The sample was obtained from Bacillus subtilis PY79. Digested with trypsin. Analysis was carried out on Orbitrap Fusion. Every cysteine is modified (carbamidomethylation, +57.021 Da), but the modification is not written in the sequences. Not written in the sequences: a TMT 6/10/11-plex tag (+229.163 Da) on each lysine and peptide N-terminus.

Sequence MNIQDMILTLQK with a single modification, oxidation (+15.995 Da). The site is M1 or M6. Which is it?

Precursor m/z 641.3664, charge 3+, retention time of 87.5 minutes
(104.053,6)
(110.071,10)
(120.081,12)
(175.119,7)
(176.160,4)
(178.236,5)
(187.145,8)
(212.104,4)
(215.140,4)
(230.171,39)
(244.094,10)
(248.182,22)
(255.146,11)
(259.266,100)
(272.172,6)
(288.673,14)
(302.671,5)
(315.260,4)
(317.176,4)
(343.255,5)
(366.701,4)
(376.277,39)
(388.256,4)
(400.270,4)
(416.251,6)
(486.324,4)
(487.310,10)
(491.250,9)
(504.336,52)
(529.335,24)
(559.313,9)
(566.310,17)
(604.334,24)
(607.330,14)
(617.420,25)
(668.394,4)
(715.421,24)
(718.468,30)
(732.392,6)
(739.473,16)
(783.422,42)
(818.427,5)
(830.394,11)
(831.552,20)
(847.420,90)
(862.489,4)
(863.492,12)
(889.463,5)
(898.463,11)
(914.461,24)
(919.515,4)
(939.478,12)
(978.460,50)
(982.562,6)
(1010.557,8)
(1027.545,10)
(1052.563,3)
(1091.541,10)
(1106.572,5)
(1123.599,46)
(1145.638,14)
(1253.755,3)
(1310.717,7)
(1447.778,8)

So it is M1: M[Oxidation]NIQDMILTLQK. For b2 at 491.250, b3 at 604.334 and b5 at 847.420, M1 gives a match and placement on M6 gives none.

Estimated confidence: 99%
Matched peaks: 847.420 -> b5 | 504.336 -> y2 | 978.460 -> b6 | 783.422 -> b5-CH4SO | 230.171 -> cleaved tag | 376.277 -> y1 | 718.468 -> y4 | 617.420 -> y3 | 529.335 -> y7-H2O++ | 604.334 -> b3 | 914.461 -> b6-CH4SO | 831.552 -> y5 | 830.394 -> b5-NH3 | 1091.541 -> b7 | 1027.545 -> b7-CH4SO | 487.310 -> y2-NH3 | 491.250 -> b2 | 732.392 -> b4 | 104.053 -> M immonium | 486.324 -> y2-H2O | 668.394 -> b4-CH4SO